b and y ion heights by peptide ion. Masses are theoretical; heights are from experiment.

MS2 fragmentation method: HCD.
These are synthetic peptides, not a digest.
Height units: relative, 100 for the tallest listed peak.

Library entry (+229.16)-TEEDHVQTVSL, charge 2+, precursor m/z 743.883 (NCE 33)
110.071 8 immonium H
219.134 8 y2
318.202 2 y3
421.198 98 b5 2+
460.260 3 b2
470.732 49 b6 2+
534.762 100 b7 2+
547.309 3 y5
585.285 58 b8 2+
589.303 7 b3
634.820 14 b9 2+
678.336 12 b10 2+
704.330 34 b4
841.389 42 b5
940.457 25 b6
1068.516 5 b7

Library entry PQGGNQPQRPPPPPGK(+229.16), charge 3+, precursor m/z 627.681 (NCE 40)
226.119 65 b2
283.140 7 b3
314.205 22 y4 2+
362.731 12 y5 2+
376.276 23 y1
433.297 22 y2
454.204 8 b5
459.784 11 y7 2+
482.241 8 b9 2+
530.350 86 y3
530.768 13 b10 2+
537.835 8 y8 2+
582.263 9 b6
627.403 100 y4
627.821 30 b12 2+
650.390 48 y10 2+
714.420 11 y11 2+
724.456 61 y5
799.952 14 y13 2+
821.508 19 y6
828.463 50 y14 2+
892.492 19 y15 2+
918.561 21 y7
963.476 6 b9
1427.832 5 y11

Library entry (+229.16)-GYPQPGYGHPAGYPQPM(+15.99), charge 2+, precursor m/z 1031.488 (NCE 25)
263.106 100 y2
287.192 3 b1
450.255 33 b2
488.217 73 y4
593.796 6 b9 2+
651.281 6 y5
675.366 27 b4
677.841 6 b11 2+
706.351 9 b12 2+
708.302 3 y6
787.883 33 b13 2+
836.409 3 b14 2+
876.392 30 y8
900.439 64 b15 2+
992.504 6 b7
1049.525 6 b8
1186.584 27 b9
1354.674 3 b11
1574.759 9 b13

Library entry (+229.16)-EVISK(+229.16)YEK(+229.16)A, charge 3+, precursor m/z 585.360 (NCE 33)
359.213 100 b1
447.313 42 y2
458.281 46 b2
508.331 60 b5 2+
548.842 22 y5 2+
571.365 31 b3
576.355 20 y3
589.863 25 b6 2+
592.358 50 y6 2+
648.900 51 y7 2+
654.384 41 b7 2+
658.397 6 b4
698.434 67 y8 2+
739.419 18 y4
1183.709 3 y6

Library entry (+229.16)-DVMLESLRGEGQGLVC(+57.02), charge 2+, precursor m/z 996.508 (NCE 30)
179.048 51 y1
278.117 28 y2
345.197 100 b1
391.201 1 y3
444.266 54 b2
448.222 4 y4
575.306 42 b3
587.329 6 b8 2+
615.839 1 b9 2+
633.302 6 y6
680.361 13 b10 2+
688.390 25 b4
708.871 3 b11 2+
772.901 7 b12 2+
801.411 14 b13 2+
817.433 26 b5
857.953 38 b14 2+
904.465 10 b6
907.488 28 b15 2+
1017.549 7 b7
1088.552 3 y10
1173.650 4 b8
1175.584 16 y11
1304.626 6 y12
1359.714 4 b10
1417.710 6 y13
1548.751 3 y14

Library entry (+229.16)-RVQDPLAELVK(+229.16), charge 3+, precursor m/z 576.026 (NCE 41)
193.639 4 b1 2+
243.174 1 b2 2+
307.203 11 b3 2+
364.716 100 b4 2+
376.276 35 y1
386.271 3 b1
413.243 16 b5 2+
469.785 13 b6 2+
475.344 29 y2
485.340 5 b2
505.303 9 b7 2+
569.825 14 b8 2+
588.428 15 y3
613.398 4 b3
626.367 2 b9 2+
717.471 10 y4
728.425 21 b4
788.508 13 y5
825.478 1 b5
901.592 2 y6
938.562 2 b6
998.645 10 y7
1009.599 2 b7
1138.642 4 b8

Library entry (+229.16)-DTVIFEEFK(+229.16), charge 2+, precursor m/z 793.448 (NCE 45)
345.197 72 b1
376.276 45 y1
446.245 100 b2
523.344 24 y2
545.313 78 b3
652.387 9 y3
658.397 40 b4
781.429 8 y4
805.466 12 b5
928.498 7 y5
934.508 8 b6
1140.650 3 y7

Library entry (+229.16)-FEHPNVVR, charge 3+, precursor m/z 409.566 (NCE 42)
175.119 71 y1
274.187 21 y2
292.679 2 y5 2+
322.174 2 b3 2+
373.256 25 y3
377.239 100 b1
427.722 3 b5 2+
487.299 71 y4
506.281 99 b2
584.352 34 y5
643.340 11 b3
721.410 1 y6

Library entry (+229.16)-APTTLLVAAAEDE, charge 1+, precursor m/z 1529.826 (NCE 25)
301.207 14 b1
499.308 5 b3
600.355 9 b4
713.440 32 b5
826.524 63 b6
925.592 100 b7
996.629 65 b8
1067.666 66 b9
1138.703 45 b10
1229.626 17 y12
1267.746 32 b11
1382.773 28 b12

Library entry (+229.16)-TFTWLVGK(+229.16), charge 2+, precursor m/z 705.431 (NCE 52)
331.218 100 b1
376.276 16 y1
433.297 38 y2
478.286 62 b2
532.366 18 y3
579.334 55 b3
645.450 7 y4
765.413 10 b4
878.497 2 b5